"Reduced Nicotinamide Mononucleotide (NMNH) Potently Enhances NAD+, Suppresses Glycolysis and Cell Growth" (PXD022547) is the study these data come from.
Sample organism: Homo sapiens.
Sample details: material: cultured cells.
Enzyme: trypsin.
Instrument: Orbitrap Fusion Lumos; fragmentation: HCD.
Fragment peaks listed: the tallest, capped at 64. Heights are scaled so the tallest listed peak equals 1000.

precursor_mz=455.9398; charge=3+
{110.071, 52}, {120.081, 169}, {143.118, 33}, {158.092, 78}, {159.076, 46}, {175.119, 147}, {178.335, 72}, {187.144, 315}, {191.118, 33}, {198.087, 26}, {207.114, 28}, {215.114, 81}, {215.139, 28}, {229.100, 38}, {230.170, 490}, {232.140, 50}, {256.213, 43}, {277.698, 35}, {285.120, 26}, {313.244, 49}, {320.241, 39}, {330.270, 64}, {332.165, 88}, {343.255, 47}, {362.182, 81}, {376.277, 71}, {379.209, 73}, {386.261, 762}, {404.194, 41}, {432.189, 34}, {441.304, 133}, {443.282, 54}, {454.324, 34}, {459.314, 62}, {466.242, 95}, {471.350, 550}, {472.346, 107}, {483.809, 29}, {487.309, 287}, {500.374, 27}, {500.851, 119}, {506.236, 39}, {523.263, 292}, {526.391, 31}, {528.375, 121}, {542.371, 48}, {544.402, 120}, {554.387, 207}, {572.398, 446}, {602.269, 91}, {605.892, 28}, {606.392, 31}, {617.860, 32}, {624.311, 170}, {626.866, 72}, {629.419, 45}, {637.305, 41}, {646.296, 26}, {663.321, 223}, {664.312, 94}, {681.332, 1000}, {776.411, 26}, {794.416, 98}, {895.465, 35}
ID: IK[TMT6plex]TLGTGSFGR
P(correct): 0.99
Monoisotopic mass: 1364.7979 Da
From protein: cAMP-dependent protein kinase catalytic subunit alpha (PRKACA, P17612)
Organism: Homo sapiens
Fragment assignments: 681.332 y7 | 471.350 b2 | 230.170 tag ion | 572.398 b3 | 187.144 int. TL-CO | 523.263 y5 | 663.321 y7-H2O | 554.387 b3-H2O | 624.311 y6 | 120.081 imm F | 175.119 y1 | 441.304 int. K[TMT6plex]T-H2O | 544.402 a3 | 794.416 y8 | 466.242 y4 | 332.165 y7-H2O(2+) | 362.182 y3-NH3 | 215.114 y2-NH3 | 158.092 y1-NH3 | 379.209 y3 | 626.866 y10(2+) | 459.314 int. K[TMT6plex]T | 232.140 y2 | 159.076 int. GT | 629.419 int. K[TMT6plex]TLG | 506.236 y5-NH3 | 895.465 y9 | 277.698 b3-H2O(2+) | 454.324 b2-NH3 | 617.860 y10-H2O(2+) | 215.139 int. TL | 776.411 y8-H2O